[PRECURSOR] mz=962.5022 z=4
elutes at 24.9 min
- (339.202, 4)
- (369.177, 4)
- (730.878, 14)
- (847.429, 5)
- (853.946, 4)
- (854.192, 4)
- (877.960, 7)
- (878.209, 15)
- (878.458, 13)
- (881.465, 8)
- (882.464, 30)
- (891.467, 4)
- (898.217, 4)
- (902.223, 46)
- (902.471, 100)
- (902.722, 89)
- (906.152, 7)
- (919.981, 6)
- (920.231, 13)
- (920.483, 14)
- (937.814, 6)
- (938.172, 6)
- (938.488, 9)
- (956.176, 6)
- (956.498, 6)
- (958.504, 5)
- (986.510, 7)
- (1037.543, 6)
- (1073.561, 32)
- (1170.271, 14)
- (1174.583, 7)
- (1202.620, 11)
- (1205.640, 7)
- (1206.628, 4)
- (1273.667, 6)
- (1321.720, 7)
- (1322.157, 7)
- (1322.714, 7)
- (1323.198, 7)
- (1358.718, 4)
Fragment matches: no assignments
Peptide: not identified

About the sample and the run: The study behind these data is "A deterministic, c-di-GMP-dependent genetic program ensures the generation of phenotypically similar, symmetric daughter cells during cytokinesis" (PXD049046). Organism(s): Myxococcus xanthus. Enzyme: trypsin. Setup: Orbitrap Exploris 480, HCD.